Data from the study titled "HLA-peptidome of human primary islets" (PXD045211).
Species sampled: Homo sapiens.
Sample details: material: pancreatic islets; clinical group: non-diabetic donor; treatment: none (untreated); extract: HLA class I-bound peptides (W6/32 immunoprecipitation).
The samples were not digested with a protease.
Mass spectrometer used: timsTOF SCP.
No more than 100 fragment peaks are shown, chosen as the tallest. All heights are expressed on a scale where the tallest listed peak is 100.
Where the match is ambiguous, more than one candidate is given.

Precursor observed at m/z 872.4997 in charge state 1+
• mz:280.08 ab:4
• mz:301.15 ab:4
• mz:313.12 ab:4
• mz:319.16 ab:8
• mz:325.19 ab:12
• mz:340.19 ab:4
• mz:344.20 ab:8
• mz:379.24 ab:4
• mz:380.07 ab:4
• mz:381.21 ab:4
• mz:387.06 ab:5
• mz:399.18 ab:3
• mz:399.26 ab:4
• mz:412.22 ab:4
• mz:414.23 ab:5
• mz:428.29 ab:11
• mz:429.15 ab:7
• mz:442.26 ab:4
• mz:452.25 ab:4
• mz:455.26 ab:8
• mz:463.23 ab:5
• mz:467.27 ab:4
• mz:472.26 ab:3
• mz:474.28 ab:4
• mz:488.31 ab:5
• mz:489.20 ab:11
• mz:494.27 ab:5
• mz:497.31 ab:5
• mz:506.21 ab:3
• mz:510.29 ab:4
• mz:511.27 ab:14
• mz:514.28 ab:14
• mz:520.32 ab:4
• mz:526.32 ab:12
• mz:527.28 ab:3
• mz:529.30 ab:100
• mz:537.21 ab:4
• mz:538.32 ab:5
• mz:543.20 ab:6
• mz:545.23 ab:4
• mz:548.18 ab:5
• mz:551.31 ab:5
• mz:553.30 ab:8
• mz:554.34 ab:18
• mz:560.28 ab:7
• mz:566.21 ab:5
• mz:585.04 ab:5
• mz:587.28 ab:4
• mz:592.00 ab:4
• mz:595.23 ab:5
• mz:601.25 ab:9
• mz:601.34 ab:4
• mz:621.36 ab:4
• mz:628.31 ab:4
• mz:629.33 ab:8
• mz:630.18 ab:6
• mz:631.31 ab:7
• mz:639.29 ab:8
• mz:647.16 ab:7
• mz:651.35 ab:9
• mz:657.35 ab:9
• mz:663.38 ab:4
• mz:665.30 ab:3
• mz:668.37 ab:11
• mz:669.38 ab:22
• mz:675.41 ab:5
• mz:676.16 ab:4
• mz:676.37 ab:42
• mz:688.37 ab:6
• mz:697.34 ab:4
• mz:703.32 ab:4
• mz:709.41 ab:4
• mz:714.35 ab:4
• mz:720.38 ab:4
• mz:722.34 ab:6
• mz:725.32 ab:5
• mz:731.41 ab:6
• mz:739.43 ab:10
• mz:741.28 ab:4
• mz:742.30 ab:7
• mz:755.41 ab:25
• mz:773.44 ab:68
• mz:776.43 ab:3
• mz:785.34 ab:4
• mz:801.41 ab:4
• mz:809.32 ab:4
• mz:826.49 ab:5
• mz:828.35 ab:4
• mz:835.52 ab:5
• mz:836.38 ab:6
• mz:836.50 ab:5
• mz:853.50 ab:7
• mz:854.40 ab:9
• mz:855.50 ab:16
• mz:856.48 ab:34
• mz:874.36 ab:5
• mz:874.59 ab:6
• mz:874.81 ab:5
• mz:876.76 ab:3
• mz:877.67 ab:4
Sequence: VPFPLNSV
Confidence: confident
Modifications: none; Molecular formula: C42H65N9O11; Explained intensity: 37%; Cleavages seen: 6 of 7; Organism: Homo sapiens; Observed mass: 871.492 Da; Order not fixed by the main ion series: P4-L5
Identified fragments:
m/z 301.15: y(3)-H2O
m/z 319.16: y(3)
m/z 325.19: PLN internal
m/z 344.20: b(3)
m/z 412.22: PLNS internal
m/z 414.23: y(4)-H2O
m/z 472.26: FPLN internal
m/z 529.30: y(5)
m/z 554.34: b(5)
m/z 651.35: b(6)-NH3
m/z 668.37: b(6)
m/z 676.37: y(6)
m/z 755.41: b(7)
m/z 773.44: y(7)